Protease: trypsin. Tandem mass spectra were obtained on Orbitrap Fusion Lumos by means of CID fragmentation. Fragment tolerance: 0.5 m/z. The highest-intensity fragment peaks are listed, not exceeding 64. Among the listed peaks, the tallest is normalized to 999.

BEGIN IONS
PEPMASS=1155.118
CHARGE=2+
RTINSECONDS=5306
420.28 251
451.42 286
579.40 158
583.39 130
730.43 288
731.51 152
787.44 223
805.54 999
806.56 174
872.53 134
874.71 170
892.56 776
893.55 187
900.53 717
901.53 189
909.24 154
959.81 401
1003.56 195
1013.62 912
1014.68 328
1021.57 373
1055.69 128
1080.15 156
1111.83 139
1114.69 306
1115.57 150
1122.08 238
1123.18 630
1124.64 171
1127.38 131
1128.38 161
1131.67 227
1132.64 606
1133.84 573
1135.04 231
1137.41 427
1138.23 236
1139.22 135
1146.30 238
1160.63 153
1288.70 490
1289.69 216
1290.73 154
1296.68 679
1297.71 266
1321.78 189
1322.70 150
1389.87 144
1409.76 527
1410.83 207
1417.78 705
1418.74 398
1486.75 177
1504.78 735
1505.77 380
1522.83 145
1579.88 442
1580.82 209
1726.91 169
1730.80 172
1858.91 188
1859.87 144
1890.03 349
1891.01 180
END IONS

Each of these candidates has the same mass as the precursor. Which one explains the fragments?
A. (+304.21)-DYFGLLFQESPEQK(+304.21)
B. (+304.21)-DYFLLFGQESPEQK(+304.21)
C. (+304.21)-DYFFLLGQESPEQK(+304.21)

(+304.21)-DYFGLLFQESPEQK(+304.21), labeled A. The b and y ions that match come to 23 for A, 17 for B and 17 for C.

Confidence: 99%
What each peak is: 420.28: b(1), 451.42: y(1), 579.40: y(2), 583.39: b(2), 730.43: b(3), 731.51: b(3) isotope, 787.44: b(4), 805.54: y(4), 806.56: y(4) isotope, 872.53: a(5), 892.56: y(5), 893.55: y(5) isotope, 900.53: b(5), 901.53: b(5) isotope, 1003.56: y(6)-H2O, 1013.62: b(6), 1014.68: b(6) isotope, 1021.57: y(6), 1131.67: y(7)-H2O, 1132.64: y(7)-NH3 or a(7), 1146.30: precursor-H2O++, 1160.63: b(7), 1288.70: b(8), 1289.69: b(8) isotope, 1296.68: y(8), 1297.71: y(8) isotope, 1409.76: y(9), 1410.83: y(9) isotope, 1417.78: b(9), 1418.74: b(9) isotope, 1486.75: b(10)-H2O, 1504.78: b(10), 1505.77: b(10) isotope, 1522.83: y(10), 1579.88: y(11), 1580.82: y(11) isotope, 1726.91: y(12), 1730.80: b(12), 1858.91: b(13), 1859.87: b(13) isotope, 1890.03: y(13), 1891.01: y(13) isotope